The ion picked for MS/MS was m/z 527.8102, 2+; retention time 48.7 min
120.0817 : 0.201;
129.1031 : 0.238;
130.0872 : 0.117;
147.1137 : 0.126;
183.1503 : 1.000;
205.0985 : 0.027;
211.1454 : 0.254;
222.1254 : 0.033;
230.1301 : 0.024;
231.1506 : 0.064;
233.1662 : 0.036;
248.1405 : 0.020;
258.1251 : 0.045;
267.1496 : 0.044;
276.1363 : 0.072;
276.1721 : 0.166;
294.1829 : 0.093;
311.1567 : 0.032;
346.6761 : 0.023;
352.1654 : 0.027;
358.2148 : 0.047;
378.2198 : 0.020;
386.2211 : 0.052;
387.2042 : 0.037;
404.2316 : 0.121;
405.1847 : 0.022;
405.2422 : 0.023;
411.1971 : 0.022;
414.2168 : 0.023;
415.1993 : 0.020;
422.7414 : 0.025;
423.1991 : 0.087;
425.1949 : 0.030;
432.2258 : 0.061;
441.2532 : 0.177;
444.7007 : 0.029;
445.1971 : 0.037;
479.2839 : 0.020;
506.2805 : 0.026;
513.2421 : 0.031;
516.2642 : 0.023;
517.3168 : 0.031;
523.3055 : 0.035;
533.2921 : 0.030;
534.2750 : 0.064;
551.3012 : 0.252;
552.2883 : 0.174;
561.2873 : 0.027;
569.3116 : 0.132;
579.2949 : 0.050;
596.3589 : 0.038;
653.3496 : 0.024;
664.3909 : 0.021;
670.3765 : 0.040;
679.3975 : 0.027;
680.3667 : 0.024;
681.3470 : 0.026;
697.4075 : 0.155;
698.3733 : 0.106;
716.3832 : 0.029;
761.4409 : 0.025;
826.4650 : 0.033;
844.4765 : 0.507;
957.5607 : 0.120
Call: PLFKQFFK
Conf.: uncertain
Alternative assignments: PIFKQFFK [uncertain]
Precursor neutral mass: 1053.606 Da
Explained peaks, taking the likeliest candidate:
120.0817 : 0.201 imm. F;
129.1031 : 0.238 y1-H2O;
130.0872 : 0.117 y1-NH3;
147.1137 : 0.126 y1;
183.1503 : 1.000 a2;
205.0985 : 0.027 ?;
211.1454 : 0.254 b2;
222.1254 : 0.033 ?;
230.1301 : 0.024 ?;
231.1506 : 0.064 ?;
233.1662 : 0.036 ?;
248.1405 : 0.020 internal QF-CO;
258.1251 : 0.045 ?;
267.1496 : 0.044 ?;
276.1363 : 0.072 internal QF;
276.1721 : 0.166 y2-H2O;
294.1829 : 0.093 y2;
311.1567 : 0.032 ?;
346.6761 : 0.023 ?;
352.1654 : 0.027 ?;
358.2148 : 0.047 b3;
378.2198 : 0.020 ?;
386.2211 : 0.052 ?;
387.2042 : 0.037 ?;
404.2316 : 0.121 internal FKQ;
405.1847 : 0.022 ?;
405.2422 : 0.023 ?;
411.1971 : 0.022 ?;
414.2168 : 0.023 ?;
415.1993 : 0.020 ?;
422.7414 : 0.025 y6++;
423.1991 : 0.087 ?;
425.1949 : 0.030 ?;
432.2258 : 0.061 ?;
441.2532 : 0.177 y3;
444.7007 : 0.029 ?;
445.1971 : 0.037 ?;
479.2839 : 0.020 y7++;
506.2805 : 0.026 ?;
513.2421 : 0.031 ?;
516.2642 : 0.023 ?;
517.3168 : 0.031 internal LFKQ;
523.3055 : 0.035 ?;
533.2921 : 0.030 ?;
534.2750 : 0.064 ?;
551.3012 : 0.252 y4-H2O;
552.2883 : 0.174 y4-NH3;
561.2873 : 0.027 ?;
569.3116 : 0.132 y4;
579.2949 : 0.050 ?;
596.3589 : 0.038 b5-H2O;
653.3496 : 0.024 ?;
664.3909 : 0.021 ?;
670.3765 : 0.040 ?;
679.3975 : 0.027 ?;
680.3667 : 0.024 ?;
681.3470 : 0.026 ?;
697.4075 : 0.155 y5;
698.3733 : 0.106 ?;
716.3832 : 0.029 ?;
761.4409 : 0.025 b6;
826.4650 : 0.033 ?;
844.4765 : 0.507 y6;
957.5607 : 0.120 y7

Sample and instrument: The biological source of the sample is Homo sapiens. The fragments were produced by HCD.